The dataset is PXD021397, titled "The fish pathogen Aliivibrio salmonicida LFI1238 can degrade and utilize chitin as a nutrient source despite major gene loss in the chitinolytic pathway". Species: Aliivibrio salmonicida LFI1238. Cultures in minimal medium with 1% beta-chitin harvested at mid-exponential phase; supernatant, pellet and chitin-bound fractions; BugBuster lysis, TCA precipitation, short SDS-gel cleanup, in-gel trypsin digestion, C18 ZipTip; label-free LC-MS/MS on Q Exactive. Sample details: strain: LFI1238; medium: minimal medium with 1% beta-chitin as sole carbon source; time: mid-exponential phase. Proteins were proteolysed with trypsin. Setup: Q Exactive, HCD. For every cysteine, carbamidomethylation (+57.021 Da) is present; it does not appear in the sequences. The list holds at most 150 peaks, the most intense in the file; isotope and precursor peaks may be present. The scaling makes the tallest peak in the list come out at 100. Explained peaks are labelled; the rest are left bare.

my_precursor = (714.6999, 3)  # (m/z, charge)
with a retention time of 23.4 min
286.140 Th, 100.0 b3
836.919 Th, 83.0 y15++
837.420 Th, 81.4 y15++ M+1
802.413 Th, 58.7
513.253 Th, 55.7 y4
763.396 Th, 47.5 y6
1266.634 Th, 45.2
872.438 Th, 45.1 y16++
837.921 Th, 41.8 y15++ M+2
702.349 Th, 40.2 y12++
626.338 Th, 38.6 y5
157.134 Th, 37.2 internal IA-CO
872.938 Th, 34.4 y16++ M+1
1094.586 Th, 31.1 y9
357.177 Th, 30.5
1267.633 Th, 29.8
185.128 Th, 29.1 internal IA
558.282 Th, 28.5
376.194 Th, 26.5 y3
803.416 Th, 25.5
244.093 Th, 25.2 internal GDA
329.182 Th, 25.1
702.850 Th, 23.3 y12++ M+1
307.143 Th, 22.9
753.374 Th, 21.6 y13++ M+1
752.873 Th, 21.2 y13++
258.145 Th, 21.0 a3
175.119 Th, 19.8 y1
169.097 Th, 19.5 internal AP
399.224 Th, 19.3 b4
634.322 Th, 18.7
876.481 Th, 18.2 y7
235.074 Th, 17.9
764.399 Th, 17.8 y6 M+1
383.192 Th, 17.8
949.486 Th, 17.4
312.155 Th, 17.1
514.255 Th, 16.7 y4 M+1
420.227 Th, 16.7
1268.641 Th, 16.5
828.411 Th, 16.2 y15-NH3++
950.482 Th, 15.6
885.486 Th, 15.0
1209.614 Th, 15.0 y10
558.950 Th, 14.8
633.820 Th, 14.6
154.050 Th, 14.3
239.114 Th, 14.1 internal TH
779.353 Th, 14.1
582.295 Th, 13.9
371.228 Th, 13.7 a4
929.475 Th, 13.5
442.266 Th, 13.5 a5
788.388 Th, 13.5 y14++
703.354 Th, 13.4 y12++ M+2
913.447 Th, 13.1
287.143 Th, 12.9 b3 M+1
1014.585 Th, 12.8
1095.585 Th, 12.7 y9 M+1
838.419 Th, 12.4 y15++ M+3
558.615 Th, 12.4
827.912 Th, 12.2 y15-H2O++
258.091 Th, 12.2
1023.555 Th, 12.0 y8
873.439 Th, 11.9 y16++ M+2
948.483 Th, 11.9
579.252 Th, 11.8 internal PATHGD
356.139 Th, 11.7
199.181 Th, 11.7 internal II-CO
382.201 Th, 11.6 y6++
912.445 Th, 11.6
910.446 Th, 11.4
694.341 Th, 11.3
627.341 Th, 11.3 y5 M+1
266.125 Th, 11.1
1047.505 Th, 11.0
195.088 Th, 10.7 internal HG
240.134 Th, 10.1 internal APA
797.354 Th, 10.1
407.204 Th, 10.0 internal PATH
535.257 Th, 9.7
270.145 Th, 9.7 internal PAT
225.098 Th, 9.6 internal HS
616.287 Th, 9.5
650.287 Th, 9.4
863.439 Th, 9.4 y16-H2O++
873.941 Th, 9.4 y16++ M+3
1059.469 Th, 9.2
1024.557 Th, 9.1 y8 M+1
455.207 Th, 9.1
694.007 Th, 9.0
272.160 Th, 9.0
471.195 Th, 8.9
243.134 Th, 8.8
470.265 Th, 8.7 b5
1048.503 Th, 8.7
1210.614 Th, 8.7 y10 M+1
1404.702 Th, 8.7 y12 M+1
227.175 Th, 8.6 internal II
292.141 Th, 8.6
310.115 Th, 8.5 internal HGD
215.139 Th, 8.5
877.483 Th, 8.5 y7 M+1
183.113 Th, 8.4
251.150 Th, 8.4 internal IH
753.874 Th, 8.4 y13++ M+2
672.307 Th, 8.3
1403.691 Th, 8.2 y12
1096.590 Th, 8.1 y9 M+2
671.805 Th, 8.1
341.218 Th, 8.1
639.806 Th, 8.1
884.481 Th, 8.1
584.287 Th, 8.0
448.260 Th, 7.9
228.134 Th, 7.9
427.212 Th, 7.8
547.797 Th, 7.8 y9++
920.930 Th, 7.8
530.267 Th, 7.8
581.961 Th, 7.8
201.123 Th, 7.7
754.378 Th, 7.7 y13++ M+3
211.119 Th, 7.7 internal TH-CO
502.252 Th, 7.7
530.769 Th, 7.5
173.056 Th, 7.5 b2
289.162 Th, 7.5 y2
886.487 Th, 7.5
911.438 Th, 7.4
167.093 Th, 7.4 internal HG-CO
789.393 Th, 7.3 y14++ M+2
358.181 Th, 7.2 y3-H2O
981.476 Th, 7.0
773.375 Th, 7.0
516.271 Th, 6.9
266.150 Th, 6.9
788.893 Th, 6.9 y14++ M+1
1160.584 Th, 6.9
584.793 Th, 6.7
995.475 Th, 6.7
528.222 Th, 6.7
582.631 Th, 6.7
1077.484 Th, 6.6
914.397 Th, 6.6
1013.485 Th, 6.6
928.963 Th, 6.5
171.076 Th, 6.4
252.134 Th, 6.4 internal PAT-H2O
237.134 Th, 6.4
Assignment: GDIIAPATHGDAFIHLHSNR - near certain, 99%
Modifications: none
Error: +0.6 ppm
Matched intensity: 58%
Bonds covered: 17 of 19
Protein: Dyp-type peroxidase (VSAL_I2360, B6EJR3)
Location: 85-104